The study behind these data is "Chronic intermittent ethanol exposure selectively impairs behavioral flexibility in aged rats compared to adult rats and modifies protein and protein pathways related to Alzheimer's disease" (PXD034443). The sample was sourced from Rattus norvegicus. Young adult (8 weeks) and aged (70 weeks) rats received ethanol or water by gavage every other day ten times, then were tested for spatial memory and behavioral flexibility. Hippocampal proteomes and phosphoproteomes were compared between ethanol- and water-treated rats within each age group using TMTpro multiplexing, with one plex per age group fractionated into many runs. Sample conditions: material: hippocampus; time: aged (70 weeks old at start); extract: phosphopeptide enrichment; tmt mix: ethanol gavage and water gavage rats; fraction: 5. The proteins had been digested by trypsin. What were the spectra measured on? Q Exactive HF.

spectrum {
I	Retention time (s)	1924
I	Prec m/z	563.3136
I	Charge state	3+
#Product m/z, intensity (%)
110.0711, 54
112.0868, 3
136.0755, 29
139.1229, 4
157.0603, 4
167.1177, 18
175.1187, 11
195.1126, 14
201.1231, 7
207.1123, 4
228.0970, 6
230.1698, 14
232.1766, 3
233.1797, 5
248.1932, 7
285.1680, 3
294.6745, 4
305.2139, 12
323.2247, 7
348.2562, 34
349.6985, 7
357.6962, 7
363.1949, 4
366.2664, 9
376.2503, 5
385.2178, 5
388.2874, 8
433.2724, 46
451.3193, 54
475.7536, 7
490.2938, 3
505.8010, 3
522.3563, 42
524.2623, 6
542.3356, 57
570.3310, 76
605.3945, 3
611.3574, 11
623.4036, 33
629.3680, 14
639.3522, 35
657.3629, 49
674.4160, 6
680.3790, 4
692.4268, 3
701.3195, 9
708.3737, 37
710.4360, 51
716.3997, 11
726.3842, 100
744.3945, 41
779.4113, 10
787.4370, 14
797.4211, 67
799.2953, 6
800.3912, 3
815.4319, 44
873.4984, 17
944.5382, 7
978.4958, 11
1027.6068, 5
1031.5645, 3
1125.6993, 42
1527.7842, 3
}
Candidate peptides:
* (+304.21)-AGHSSAYSTAK(+304.21) (confident)
Elemental formula: C61[13C]14H120N16[15N]4O23
Calculated monoisotopic mass: 1686.9186 Da
Explained intensity: 75%
Backbone bonds with an ion: 10 of 10
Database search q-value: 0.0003
Organism: Rattus norvegicus
Order not fixed by the main ion series: none
Peak annotations:
m/z 451.3193: y1
m/z 522.3563: y2
m/z 623.4036: y3
m/z 710.4360: y4
m/z 873.4984: y5
m/z 944.5382: y6
m/z 1031.5645: y7
m/z 376.2503: b1
m/z 433.2724: b2
m/z 570.3310: b3
m/z 657.3629: b4
m/z 744.3945: b5
m/z 815.4319: b6
m/z 978.4958: b7
m/z 605.3945: y3-18
m/z 692.4268: y4-18
m/z 639.3522: b4-18
m/z 726.3842: b5-18
m/z 797.4211: b6-18
m/z 524.2623: b8-18^2+
m/z 348.2562: a1
m/z 542.3356: a3
m/z 629.3680: a4
m/z 716.3997: a5
m/z 787.4370: a6
m/z 110.0711: immonium H
m/z 136.0755: immonium Y
m/z 305.2139: tag ion